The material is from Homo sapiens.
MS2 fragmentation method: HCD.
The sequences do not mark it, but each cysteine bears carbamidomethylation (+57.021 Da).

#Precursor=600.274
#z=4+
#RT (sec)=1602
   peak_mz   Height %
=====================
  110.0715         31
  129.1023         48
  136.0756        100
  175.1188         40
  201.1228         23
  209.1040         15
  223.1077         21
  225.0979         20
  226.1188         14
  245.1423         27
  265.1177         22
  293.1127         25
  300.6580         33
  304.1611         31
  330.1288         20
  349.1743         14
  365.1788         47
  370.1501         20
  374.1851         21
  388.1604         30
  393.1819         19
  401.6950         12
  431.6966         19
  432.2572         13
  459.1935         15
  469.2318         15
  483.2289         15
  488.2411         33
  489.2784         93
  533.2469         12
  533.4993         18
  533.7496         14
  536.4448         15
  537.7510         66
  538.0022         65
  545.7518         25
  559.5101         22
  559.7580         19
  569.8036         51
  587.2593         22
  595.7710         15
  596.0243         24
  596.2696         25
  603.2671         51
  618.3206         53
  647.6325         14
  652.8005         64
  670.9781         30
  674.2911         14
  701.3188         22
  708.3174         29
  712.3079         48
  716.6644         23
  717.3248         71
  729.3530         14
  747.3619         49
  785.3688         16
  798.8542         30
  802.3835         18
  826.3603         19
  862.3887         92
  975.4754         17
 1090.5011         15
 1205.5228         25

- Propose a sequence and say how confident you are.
  YSHATNKYEVDDIDEEGKER
Probability correct: 0.99

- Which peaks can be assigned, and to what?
  175.1188 -> y(1); 304.1611 -> y(2); 432.2572 -> y(3); 489.2784 -> y(4); 245.1423 -> y(4)++; 618.3206 -> y(5); 747.3619 -> y(6); 374.1851 -> y(6)++; 862.3887 -> y(7); 431.6966 -> y(7)++; 975.4754 -> y(8); 488.2411 -> y(8)++; 1090.5011 -> y(9); 545.7518 -> y(9)++; 1205.5228 -> y(10); 603.2671 -> y(10)++; 652.8005 -> y(11)++; 717.3248 -> y(12)++; 798.8542 -> y(13)++; 670.9781 -> y(17)+++; 716.6644 -> y(18)+++; 537.7510 -> y(18)++++; 559.5101 -> y(19)++++; 388.1604 -> b(3); 459.1935 -> b(4); 674.2911 -> b(6); 802.3835 -> b(7); 401.6950 -> b(7)++; 483.2289 -> b(8)++; 712.3079 -> b(12)++; 826.3603 -> b(14)++; 300.6580 -> y(5)-H2O++; 729.3530 -> y(6)-H2O; 365.1788 -> y(6)-H2O++; 708.3174 -> y(12)-H2O++; 370.1501 -> b(3)-H2O; 393.1819 -> b(7)-NH3++; 223.1077 -> a(2); 595.7710 -> precursor-H2O++++; 596.0243 -> precursor-NH3++++; 209.1040 -> int(HA); 225.0979 -> int(SH); 265.1177 -> int(YE-CO); 293.1127 -> int(YE); 330.1288 -> int(VDD); 110.0715 -> imm(H); 136.0756 -> imm(Y); 538.0022 -> y(18)++++ isotope; 559.7580 -> y(19)++++ isotope; 596.2696 -> precursor-NH3++++ isotope